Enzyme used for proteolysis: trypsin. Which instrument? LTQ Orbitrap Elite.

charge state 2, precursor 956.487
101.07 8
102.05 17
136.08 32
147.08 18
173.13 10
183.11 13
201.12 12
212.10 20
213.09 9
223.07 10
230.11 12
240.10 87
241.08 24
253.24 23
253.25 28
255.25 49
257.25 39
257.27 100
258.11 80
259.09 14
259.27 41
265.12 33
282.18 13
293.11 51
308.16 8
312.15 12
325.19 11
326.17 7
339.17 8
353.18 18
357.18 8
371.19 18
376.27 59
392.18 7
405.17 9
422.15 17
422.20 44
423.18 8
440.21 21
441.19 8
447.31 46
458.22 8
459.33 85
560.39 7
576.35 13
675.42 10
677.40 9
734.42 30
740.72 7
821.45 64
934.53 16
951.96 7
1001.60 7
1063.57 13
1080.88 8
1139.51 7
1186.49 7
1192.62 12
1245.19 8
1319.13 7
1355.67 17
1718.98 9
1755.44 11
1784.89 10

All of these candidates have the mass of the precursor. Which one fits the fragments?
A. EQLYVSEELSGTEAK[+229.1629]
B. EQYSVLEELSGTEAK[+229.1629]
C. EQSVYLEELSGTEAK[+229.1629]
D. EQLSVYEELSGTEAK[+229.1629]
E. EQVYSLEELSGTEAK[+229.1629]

Choice D (EQLSVYEELSGTEAK[+229.1629]). The counts of b and y ions that match are 11 for A, 10 for B, 10 for C, 13 for D and 11 for E.

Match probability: 0.99
Interpreted peaks: 376.27 is y1; 447.31 is y2; 576.35 is y3; 677.40 is y4; 734.42 is y5; 821.45 is y6; 934.53 is y7; 1063.57 is y8; 1192.62 is y9; 1355.67 is y10; 258.11 is b2; 371.19 is b3; 458.22 is b4; 240.10 is b2-H2O; 241.08 is b2-NH3; 353.18 is b3-H2O; 440.21 is b4-H2O; 441.19 is b4-NH3; 102.05 is a1; 230.11 is a2; 173.13 is LS-CO internal; 183.11 is LS-H2O internal; 201.12 is LS internal; 259.09 is EE internal; 265.12 is YE-CO internal; 293.11 is YE internal; 392.18 is VYE internal; 422.15 is YEE internal; 101.07 is Imm-Q; 136.08 is Imm-Y